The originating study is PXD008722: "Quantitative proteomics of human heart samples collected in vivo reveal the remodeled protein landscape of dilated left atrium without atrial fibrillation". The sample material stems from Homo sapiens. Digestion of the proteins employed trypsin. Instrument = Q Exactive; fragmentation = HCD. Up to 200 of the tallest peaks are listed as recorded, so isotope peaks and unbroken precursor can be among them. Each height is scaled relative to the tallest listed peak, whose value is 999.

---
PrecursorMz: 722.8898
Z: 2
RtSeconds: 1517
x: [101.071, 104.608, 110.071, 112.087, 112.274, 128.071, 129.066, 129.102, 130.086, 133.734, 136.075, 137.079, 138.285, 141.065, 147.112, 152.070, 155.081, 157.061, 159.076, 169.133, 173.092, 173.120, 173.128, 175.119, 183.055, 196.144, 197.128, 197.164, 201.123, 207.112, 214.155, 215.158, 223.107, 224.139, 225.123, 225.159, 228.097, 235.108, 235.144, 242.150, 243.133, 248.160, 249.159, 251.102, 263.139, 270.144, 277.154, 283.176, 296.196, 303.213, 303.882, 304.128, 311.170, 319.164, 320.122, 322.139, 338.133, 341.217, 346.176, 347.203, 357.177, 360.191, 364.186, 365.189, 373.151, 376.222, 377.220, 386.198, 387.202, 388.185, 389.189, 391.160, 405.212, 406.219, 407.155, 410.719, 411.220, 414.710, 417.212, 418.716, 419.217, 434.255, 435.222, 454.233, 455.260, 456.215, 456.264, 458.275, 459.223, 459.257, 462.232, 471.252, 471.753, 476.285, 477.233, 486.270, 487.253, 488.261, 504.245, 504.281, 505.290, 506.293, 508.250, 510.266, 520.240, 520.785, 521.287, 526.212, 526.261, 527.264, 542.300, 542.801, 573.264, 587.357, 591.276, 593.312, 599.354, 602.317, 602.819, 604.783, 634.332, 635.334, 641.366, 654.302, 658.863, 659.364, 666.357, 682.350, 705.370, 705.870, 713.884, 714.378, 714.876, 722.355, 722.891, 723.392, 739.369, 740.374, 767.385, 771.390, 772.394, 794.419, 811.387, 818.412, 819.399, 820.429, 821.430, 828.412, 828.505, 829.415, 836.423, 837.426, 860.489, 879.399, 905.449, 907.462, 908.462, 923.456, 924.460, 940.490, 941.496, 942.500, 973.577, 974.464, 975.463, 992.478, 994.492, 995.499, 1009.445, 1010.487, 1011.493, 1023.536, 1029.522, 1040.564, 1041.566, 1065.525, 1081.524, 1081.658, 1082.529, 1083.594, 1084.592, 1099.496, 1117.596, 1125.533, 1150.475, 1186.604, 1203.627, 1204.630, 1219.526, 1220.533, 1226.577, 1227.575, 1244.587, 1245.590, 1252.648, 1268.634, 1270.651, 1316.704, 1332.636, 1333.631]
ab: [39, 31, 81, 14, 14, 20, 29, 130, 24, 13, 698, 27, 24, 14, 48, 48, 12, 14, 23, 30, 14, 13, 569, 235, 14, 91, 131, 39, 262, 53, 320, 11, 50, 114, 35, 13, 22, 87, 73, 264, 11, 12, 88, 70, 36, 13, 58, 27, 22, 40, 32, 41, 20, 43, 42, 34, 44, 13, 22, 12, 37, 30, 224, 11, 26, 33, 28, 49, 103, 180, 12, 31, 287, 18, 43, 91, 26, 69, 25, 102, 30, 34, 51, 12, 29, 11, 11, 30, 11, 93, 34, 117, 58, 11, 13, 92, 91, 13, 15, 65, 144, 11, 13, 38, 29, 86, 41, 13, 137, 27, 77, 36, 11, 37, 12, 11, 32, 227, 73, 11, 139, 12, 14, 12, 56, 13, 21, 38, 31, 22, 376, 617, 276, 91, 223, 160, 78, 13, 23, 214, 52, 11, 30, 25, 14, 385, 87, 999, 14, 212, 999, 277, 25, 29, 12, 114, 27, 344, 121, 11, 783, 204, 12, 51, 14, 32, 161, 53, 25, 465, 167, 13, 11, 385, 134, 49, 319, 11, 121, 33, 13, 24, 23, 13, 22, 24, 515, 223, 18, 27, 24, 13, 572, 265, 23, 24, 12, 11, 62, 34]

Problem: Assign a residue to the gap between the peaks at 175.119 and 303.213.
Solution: Peak-to-peak difference 128.094; matches lysine (K), residue mass 128.095.

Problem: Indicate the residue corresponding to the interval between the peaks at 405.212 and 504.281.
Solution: Observed difference: 99.069. Matching residue: valine (V). Residue mass: 99.068.

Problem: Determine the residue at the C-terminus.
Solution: Arginine, symbol R.

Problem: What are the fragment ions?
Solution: 175.119 = y1 +R; 303.213 = y2 +K; 434.255 = y3 +M; 505.290 = y4 +A; 634.332 = y5 +E; 771.390 = y6 +H; 386.198 = y6 2+; 828.412 = y7 +G; 414.710 = y7 2+; 941.496 = y8 +L; 471.252 = y8 2+; 1040.564 = y9 +V; 520.785 = y9 2+; 1203.627 = y10 +Y; 602.317 = y10 2+; 1316.704 = y11 +L; 658.863 = y11 2+; 242.150 = b2 +QL; 405.212 = b3 +Y; 504.281 = b4 +V; 940.490 = b8; 1270.651 = b11 +AMK; 811.387 = y7-NH3; 1023.536 = y9-NH3; 1186.604 = y10-NH3; 593.312 = y10-H2O 2+; 224.139 = b2-H2O; 225.123 = b2-NH3; 387.202 = b3-H2O; 388.185 = b3-NH3; 486.270 = b4-H2O; 487.253 = b4-NH3; 599.354 = b5-H2O; 794.419 = b7-NH3; 923.456 = b8-NH3; 462.232 = b8-NH3 2+; 994.492 = b9-NH3; 1125.533 = b10-NH3; 1252.648 = b11-H2O; 101.071 = a1; 214.155 = a2; 377.220 = a3; 476.285 = a4; 713.884 = prec-H2O 2+; 714.378 = prec-NH3 2+; 722.891 = prec 2+; 235.144 = YV-CO internal; 249.159 = LY-CO internal; 263.139 = YV internal; 277.154 = LY internal; 376.222 = LYV internal; 110.071 = Imm-H; 112.087 = Imm-R-NH3; 136.075 = Imm-Y; 137.079 = Imm-Y M+1; 215.158 = a2 M+1; 389.189 = b3-NH3 M+1; 406.219 = b3 M+1; 471.753 = y8 2+ M+1; 488.261 = b4-NH3 M+1; 506.293 = y4 M+1; 521.287 = y9 2+ M+1; 602.819 = y10 2+ M+1; 635.334 = y5 M+1; 659.364 = y11 2+ M+1; 714.876 = prec-NH3 2+ M+1; 723.392 = prec 2+ M+1; 772.394 = y6 M+1; 829.415 = y7 M+1; 924.460 = b8-NH3 M+1; 942.500 = y8 M+1; 995.499 = b9-NH3 M+1; 1041.566 = y9 M+1; 1204.630 = y10 M+1

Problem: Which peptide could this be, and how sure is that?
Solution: QLYVLGHEAMKR
Confidence in the match: firm

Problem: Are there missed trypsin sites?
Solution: Yes, 1; the enzyme did not cut after K11.

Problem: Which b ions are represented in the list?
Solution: b2, b3, b4, b8 and b11.